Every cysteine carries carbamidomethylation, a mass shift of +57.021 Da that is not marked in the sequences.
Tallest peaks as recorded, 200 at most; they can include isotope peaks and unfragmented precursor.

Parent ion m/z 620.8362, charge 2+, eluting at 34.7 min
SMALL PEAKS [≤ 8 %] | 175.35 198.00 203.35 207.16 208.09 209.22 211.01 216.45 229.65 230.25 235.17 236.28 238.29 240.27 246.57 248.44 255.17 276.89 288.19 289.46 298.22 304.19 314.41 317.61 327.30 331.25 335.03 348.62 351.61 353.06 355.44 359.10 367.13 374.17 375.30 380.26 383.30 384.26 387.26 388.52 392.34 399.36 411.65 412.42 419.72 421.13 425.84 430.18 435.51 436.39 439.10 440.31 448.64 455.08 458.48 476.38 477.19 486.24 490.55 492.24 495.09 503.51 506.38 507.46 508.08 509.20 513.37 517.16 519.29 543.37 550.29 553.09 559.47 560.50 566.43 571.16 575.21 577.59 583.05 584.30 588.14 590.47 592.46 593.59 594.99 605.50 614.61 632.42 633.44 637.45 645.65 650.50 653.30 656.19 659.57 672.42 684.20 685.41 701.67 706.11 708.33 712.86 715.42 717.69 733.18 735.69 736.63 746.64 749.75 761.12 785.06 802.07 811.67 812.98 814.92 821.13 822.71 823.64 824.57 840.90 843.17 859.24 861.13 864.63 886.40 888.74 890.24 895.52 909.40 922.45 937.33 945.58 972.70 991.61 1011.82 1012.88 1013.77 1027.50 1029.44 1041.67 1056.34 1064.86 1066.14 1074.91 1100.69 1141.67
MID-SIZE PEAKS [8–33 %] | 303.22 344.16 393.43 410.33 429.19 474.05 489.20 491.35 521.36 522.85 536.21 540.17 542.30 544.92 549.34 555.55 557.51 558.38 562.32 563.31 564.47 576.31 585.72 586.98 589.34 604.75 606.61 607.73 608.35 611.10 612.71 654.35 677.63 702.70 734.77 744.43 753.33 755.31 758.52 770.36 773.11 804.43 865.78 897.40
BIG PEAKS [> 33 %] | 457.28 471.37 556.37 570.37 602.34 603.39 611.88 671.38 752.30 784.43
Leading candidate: DNNILTVPAGAR
Posterior probability: 99%
Molecular formula: C52H89N17O18
Monoisotopic mass: 1239.6571 Da
Intensity explained: 27%
Backbone bonds with an ion: 6 of 11
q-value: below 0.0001
Precursor neutral mass: 1239.658 Da
Ions assigned:
784.43	y8
471.37	y5
671.38	y7
611.88	prec-H2O^2
570.37	y6 or b5
457.28	b4
770.36	b7
429.19	a4
654.35	b6-NH3 or y7-NH3
542.30	a5
303.22	y3
344.16	b3
672.42	y7 isotope
458.48	b4 isotope
374.17	y4

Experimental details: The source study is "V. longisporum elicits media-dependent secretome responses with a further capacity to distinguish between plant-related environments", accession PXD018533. Organism(s): Verticillium longisporum. Conditions of this sample: strain: Vl43; material: culture supernatant (exoproteome); medium: simulated xylem medium; time: 4 days in test medium after 4 days pre-culture. Proteolysis was carried out with trypsin. Fragmentation was carried out by CID, with LTQ Orbitrap Velos as the instrument. Fragment m/z values are accurate only to about 0.5.